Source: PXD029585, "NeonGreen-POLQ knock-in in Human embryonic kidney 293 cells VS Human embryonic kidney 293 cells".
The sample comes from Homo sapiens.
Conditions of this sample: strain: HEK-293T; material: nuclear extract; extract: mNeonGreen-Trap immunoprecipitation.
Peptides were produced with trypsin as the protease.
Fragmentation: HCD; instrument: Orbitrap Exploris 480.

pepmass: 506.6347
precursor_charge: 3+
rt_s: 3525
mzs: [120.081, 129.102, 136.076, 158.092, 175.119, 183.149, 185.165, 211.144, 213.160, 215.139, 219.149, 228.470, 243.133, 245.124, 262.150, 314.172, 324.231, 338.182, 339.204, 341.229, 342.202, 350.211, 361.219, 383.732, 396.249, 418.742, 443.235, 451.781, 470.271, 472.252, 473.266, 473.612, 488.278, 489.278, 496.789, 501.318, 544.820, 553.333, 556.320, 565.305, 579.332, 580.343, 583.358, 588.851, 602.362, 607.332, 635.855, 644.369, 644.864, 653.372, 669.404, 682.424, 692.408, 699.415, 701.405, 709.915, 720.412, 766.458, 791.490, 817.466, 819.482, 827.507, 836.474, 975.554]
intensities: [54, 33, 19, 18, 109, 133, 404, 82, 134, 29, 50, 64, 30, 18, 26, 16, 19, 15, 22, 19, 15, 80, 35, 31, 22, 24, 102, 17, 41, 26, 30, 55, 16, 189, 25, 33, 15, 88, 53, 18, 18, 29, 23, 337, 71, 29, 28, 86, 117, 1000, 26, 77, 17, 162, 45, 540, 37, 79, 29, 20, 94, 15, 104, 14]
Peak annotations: 175.12: y1, 262.15: y2, 361.22: y3, 489.28: y4, 602.36: y5, 699.42: y6, 350.21: y6(2+), 836.47: y7, 418.74: y7(2+), 496.79: y8(2+), 553.33: y9(2+), 588.85: y10(2+), 653.37: y11(2+), 709.92: y12(2+), 473.61: y12(3+), 213.16: b2, 342.20: b3, 682.42: b6, 819.48: b7, 158.09: y1-NH3, 245.12: y2-NH3, 472.25: y4-NH3, 975.55: y8-NH3, 488.28: y8-NH3(2+), 544.82: y9-NH3(2+), 580.34: y10-NH3(2+), 644.37: y11-H2O(2+), 644.86: y11-NH3(2+), 701.41: y12-NH3(2+), 185.17: a2, 791.49: a7, 183.15: internal-PI-CO, 211.14: internal-PI, 215.14: internal-LE-CO, 243.13: internal-LE, 314.17: internal-LEA, 339.20: internal-PIQ, 341.23: internal-ALR, 470.27: internal-EALR
Best candidate: VLEALRHPIQVSR
Probability correct: 0.99
Close rivals: none in contention
Modified residues: none
Elemental formula: C67H116N22O18
Calculated monoisotopic mass: 1516.8838 Da
Precursor error: -1.0 ppm
Matched intensity: 84%
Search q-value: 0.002
Measured neutral mass: 1516.882 Da
Specificity: one end was not made by the enzyme
Order taken from the database: none